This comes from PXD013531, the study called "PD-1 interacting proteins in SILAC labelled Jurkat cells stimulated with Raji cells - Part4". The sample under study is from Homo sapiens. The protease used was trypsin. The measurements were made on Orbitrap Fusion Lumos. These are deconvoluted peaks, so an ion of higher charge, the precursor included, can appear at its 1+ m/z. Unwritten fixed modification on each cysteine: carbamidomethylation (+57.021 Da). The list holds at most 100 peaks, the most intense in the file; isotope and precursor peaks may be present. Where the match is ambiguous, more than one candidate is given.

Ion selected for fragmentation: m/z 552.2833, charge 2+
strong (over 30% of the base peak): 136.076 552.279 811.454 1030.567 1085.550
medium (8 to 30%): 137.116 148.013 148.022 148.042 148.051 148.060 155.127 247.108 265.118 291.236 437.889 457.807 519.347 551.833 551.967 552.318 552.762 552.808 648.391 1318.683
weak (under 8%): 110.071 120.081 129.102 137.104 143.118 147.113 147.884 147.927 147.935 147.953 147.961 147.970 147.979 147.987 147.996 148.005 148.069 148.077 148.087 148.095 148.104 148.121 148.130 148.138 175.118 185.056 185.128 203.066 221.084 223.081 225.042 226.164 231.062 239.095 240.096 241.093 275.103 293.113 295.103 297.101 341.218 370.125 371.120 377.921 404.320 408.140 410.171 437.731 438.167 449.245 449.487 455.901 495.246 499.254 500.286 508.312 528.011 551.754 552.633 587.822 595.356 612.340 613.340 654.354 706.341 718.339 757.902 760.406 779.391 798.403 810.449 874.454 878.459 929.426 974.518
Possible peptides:
1) EYYEDIK(+8)K(+8)	99%
Chemical formula: C38[13C]12H74N6[15N]4O17
Monoisotopic mass: 1102.5517 Da
Intensity explained: 26%
Bond coverage: 7 of 7
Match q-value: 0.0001
Residues whose order the peaks leave open: none
Ion assignments: imm. Y (136.076), y1-H2O (137.116), y1 (155.127), a2 (265.118), b2-H2O (275.103), y2 (291.236), b2 (293.113), y3 (404.320), internal YED (408.140), b3-H2O (438.167), y4 (519.347), y5 (648.391), y6 (811.454), y7 (974.518)